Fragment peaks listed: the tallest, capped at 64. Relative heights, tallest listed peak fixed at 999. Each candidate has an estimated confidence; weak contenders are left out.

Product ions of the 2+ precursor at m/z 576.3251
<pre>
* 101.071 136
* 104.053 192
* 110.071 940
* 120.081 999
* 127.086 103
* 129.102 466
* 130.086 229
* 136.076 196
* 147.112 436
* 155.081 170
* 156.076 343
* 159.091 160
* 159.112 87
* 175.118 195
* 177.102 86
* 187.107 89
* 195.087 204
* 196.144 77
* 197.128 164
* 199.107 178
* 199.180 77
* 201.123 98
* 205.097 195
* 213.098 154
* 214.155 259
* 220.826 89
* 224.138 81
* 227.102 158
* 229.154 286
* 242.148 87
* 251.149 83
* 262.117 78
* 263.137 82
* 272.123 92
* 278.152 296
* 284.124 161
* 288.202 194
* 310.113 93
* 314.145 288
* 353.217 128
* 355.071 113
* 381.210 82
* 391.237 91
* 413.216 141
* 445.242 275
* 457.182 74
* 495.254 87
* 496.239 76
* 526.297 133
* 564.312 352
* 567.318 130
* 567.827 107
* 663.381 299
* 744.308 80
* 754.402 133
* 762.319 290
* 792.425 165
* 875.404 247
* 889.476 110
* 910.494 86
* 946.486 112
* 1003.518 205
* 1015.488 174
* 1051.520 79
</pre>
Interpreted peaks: 156.076 (y1) | 213.098 (y2) | 314.145 (y3) | 413.216 (y4) | 526.297 (y5) | 754.402 (y7) | 910.494 (y9) | 242.148 (b2) | 195.087 (y2-H2O) | 224.138 (b2-H2O) | 381.210 (b4-NH3) | 495.254 (b5-H2O) | 496.239 (b5-NH3) | 101.071 (a1) | 214.155 (a2) | 567.318 (parent-H2O++) | 272.123 (internal-GVD) | 110.071 (imm. H)
Proposed peptide: QLGVDILVTGH [99%]
PTMs: none
Elemental formula: C51H86N14O16
Intensity explained: 29%
Cleavages seen: 7 of 10
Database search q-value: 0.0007
Precursor neutral mass: 1150.636 Da
Termini: one end was not made by the enzyme
Stretches of unproven order: Q1-L2, G3-V4, D5-I6

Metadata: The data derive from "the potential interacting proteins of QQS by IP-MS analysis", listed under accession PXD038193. Sample from Arabidopsis thaliana. Sample details: material: anthers; time: flower stage 12-15; genotype: QQS overexpression (35S:QQS-Flag); extract: anti-FLAG immunoprecipitation. Proteolysis was carried out with trypsin. How were the spectra acquired? On LTQ, using HCD.